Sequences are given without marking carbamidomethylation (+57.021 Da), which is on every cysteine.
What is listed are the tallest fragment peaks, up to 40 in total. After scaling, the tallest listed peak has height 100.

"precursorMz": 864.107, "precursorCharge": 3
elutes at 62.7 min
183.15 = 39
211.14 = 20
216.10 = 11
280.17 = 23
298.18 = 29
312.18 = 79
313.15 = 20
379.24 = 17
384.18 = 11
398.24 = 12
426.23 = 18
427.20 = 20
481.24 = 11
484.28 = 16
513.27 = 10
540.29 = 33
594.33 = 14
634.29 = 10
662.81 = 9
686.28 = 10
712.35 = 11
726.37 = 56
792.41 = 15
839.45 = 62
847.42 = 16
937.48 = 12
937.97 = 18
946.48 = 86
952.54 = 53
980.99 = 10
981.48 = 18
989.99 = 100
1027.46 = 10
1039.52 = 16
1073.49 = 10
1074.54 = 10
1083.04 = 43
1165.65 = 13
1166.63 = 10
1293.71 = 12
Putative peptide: SGAPLSVSPTGNNDQNVILWLDHR [firm, 99%]
Modified residues: none; Elemental formula: C112H176N34O37; Monoisotopic mass: 2589.2936 Da; Intensity explained: 88%; Cleavages seen: 15 of 23; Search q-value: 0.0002; Protein: MADF domain-containing protein (PSYICH_LOCUS3086, A0A9P0CKF1); Protein positions: 88-111
Marked peaks:
183.15 = 39 <int PL-CO>
211.14 = 20 <int PL>
216.10 = 11 <b3>
280.17 = 23 <int PLS-H2O>
298.18 = 29 <int PLS>
312.18 = 79 <y2>
313.15 = 20 <b4>
379.24 = 17 <unassigned>
384.18 = 11 <unassigned>
398.24 = 12 <unassigned>
426.23 = 18 <b5>
427.20 = 20 <y3>
481.24 = 11 <unassigned>
484.28 = 16 <int PLSVS>
513.27 = 10 <b6>
540.29 = 33 <y4>
594.33 = 14 <b7-H2O>
634.29 = 10 <unassigned>
662.81 = 9 <unassigned>
686.28 = 10 <unassigned>
712.35 = 11 <unassigned>
726.37 = 56 <y5>
792.41 = 15 <y21(3+)>
839.45 = 62 <y6>
847.42 = 16 <y14(2+)>
937.48 = 12 <y16-H2O(2+)>
937.97 = 18 <y16-NH3(2+)>
946.48 = 86 <y16(2+)>
952.54 = 53 <y7>
980.99 = 10 <y17-H2O(2+)>
981.48 = 18 <y17-NH3(2+)>
989.99 = 100 <y17(2+)>
1027.46 = 10 <unassigned>
1039.52 = 16 <y18(2+)>
1073.49 = 10 <unassigned>
1074.54 = 10 <y19-NH3(2+)>
1083.04 = 43 <y19(2+)>
1165.65 = 13 <y9>
1166.63 = 10 <unassigned>
1293.71 = 12 <y10>

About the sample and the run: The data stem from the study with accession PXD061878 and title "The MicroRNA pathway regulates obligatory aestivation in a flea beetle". The sample was prepared from Psylliodes chrysocephalus. Experimental condition: material: whole body, adult females (pool of 4). Peptides were generated by digestion with trypsin. Fragmentation was carried out by HCD, with Q Exactive as the instrument.